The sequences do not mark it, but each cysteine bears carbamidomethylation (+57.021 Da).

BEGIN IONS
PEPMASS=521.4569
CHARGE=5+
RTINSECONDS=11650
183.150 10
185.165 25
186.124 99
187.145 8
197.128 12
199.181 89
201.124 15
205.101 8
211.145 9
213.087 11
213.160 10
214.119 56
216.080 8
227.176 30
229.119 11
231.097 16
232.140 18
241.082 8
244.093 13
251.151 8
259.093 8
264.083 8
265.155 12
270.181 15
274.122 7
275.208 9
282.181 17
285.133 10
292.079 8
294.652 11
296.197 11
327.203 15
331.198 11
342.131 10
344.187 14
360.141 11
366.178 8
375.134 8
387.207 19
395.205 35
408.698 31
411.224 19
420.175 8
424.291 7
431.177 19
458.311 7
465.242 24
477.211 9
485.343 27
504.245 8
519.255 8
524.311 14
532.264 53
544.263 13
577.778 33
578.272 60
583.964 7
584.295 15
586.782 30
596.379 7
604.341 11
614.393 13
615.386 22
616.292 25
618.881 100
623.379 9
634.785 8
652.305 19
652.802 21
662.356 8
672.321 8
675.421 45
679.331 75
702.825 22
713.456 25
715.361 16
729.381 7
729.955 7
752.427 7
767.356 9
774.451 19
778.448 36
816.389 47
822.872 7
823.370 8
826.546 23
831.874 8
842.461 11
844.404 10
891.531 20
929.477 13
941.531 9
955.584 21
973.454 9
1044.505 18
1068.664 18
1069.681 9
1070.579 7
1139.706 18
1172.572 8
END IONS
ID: LLCMKPVVEETMQDIHFHYGR
Posterior probability: 99%
Theoretical neutral mass: 2602.2495 Da
Intensity explained: 41%
Backbone bonds with an ion: 15 of 20
Source protein: Antiviral innate immune response effector IFIT1 (IFIT1, P09914)
Measured neutral mass: 2602.248 Da
Order taken from the database: M4-V7, G20-R21
Annotated peaks: 232.140 = y2, 395.205 = y3, 532.264 = y4, 679.331 = y5, 816.389 = y6, 408.698 = y6^2+, 929.477 = y7, 465.242 = y7^2+, 1044.505 = y8, 1172.572 = y9, 586.782 = y9^2+, 652.305 = y10^2+, 702.825 = y11^2+, 767.356 = y12^2+, 831.874 = y13^2+, 227.176 = b2, 387.207 = b3, 842.461 = b7, 941.531 = b8, 1070.579 = b9, 577.778 = y9-H2O^2+, 578.272 = y9-NH3^2+, 822.872 = y13-H2O^2+, 199.181 = a2, 296.197 = internal-PVV, 342.131 = internal-EET-H2O, 360.141 = internal-EET, 366.178 = internal-DIH, 375.134 = internal-MQD, 420.175 = internal-CMK, 424.291 = internal-KPVV, 652.802 = y10^2+ isotope, 823.370 = y13-H2O^2+ isotope

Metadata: This one is from Homo sapiens. Proteins were proteolysed with trypsin. Fragmentation technique: HCD.